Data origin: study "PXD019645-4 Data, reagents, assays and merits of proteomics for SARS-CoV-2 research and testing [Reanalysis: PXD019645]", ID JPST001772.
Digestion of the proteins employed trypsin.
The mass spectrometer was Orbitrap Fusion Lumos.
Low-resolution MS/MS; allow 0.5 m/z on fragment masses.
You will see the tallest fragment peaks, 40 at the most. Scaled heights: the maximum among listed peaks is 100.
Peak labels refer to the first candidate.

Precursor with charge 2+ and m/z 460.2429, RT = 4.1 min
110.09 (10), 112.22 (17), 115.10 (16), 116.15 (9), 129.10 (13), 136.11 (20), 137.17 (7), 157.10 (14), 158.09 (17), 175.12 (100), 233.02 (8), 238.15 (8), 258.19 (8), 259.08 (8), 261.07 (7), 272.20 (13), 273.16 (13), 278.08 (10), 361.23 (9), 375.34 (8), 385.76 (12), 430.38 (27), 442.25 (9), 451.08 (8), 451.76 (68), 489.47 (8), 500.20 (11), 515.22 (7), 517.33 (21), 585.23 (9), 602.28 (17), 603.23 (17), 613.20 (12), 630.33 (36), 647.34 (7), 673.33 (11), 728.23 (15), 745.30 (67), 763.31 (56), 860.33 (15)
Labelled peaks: {"y1 +R": 175.12, "y6": 763.31, "b3 +RC[+57.0215]L": 430.38, "b4 +S": 517.33, "b5 +L": 630.33, "b6 +D": 745.30, "y1-H2O": 157.10, "y1-NH3": 158.09, "y2-H2O": 272.20, "y2-NH3": 273.16, "y5-H2O": 585.23, "b4-NH3": 500.20, "b5-NH3": 613.20, "b6-NH3": 728.23, "a1": 129.10, "parent-H2O++": 451.08}
Sequence: RC[+57.0215]LSLDR
How sure: 99%
Precursor error: +0.8 ppm | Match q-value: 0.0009 | Measured neutral mass: 918.471 Da